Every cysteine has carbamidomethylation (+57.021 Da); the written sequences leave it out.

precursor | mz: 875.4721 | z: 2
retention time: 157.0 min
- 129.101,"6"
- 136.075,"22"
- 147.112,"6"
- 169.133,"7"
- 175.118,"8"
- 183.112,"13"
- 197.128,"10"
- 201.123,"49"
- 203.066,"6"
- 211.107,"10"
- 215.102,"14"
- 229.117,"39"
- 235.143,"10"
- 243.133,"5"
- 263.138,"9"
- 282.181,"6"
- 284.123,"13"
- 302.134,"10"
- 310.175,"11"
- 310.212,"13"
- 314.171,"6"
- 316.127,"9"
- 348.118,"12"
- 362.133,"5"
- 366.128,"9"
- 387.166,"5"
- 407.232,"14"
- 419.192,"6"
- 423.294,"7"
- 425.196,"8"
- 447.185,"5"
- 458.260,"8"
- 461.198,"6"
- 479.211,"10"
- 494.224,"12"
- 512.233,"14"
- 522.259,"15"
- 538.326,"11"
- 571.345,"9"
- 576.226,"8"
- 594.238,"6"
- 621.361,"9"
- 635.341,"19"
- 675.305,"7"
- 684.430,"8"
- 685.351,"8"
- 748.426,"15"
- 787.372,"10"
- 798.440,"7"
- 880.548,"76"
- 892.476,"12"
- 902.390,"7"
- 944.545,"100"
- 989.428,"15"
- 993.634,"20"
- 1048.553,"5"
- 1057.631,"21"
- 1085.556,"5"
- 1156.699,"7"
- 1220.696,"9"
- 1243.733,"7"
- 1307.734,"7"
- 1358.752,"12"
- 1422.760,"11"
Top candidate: EVVDSYLPVILDM[Oxidation]IK
How sure: secure, 99%
Close rivals: none in contention
Elemental formula: C80H132N16O25S | Error: +1.5 ppm | Backbone bonds with an ion: 11 of 14 | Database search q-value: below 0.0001 | From protein: Prosaposin (Psap, Q61207) | Taxon: Mus musculus | Precursor neutral mass: 1748.930 Da | Order not shown by the fragments: E1-V2, P8-V9, M13-I14
Peak assignments:
129.101 → y1-H2O
136.075 → imm Y
147.112 → y1
169.133 → internal PV-CO
197.128 → internal PV
201.123 → a2
203.066 → internal DS
211.107 → b2-H2O
215.102 → internal VD
229.117 → b2
284.123 → internal VDS-H2O
302.134 → internal VDS
310.175 → b3-H2O
310.212 → internal LPV
314.171 → internal VVD
348.118 → internal DSY-H2O
366.128 → internal DSY
407.232 → y3
423.294 → internal LPVI
425.196 → b4-H2O
458.260 → y4-CH4SO
479.211 → internal DSYL
512.233 → b5-H2O
522.259 → y4
538.326 → internal PVILD
571.345 → y5-CH4SO
635.341 → y5
675.305 → b6-H2O
684.430 → y6-CH4SO
748.426 → y6
880.548 → y8-CH4SO
944.545 → y8
993.634 → y9-CH4SO
1057.631 → y9
1156.699 → y10-CH4SO
1220.696 → y10
1243.733 → y11-CH4SO
1307.734 → y11
1358.752 → y12-CH4SO
1422.760 → y12

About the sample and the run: organism=Mus musculus. Conditions of this sample: genotype: wild type. Digest: trypsin. Fragmentation was carried out by HCD, with Q Exactive Plus as the instrument.